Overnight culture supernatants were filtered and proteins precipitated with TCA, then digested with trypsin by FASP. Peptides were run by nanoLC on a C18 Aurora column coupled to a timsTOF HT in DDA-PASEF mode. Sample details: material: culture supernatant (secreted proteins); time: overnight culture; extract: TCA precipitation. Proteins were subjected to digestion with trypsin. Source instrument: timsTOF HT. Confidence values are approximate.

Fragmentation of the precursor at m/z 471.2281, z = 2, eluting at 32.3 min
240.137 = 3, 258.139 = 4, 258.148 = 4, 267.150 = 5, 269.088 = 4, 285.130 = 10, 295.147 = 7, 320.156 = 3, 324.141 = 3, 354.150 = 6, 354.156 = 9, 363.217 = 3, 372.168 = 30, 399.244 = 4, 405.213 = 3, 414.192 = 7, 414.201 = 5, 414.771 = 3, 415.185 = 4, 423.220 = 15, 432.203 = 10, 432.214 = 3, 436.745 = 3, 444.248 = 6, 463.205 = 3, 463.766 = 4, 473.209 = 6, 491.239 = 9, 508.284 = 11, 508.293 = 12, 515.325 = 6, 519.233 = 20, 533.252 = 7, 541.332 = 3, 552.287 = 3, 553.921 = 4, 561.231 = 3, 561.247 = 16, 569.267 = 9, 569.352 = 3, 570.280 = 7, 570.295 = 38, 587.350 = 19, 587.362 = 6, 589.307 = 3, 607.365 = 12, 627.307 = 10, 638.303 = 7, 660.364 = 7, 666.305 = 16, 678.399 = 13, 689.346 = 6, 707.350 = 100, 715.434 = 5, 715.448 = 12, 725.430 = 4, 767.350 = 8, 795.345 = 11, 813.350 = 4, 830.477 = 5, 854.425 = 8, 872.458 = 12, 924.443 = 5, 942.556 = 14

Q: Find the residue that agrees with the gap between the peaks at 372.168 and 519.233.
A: The spacing of 147.065 matches phenylalanine (F), whose residue mass is 147.068.

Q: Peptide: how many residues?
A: Length: 7 residues.

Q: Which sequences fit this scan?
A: SFHFFEK - high

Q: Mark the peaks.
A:
258.148	y2-H2O
267.150	internal FF-CO
295.147	internal FF
354.156	b3-H2O
372.168	b3
405.213	y3-H2O
423.220	y3
432.203	internal FHF
491.239	a4
519.233	b4
552.287	y4-H2O
561.247	internal HFFE
570.295	y4
666.305	b5
689.346	y5-H2O
707.350	y5
767.350	a6
795.345	b6
854.425	y6

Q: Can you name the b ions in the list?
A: b3, b4, b5 and b6.

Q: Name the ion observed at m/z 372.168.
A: The annotation at m/z 372.168 is b3, which stands for the first 3 residues (SFH), charge 1+.

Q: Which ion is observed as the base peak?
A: The peak at m/z 707.350 is assigned to y5, which represents the last 5 residues (HFFEK), charge 1+.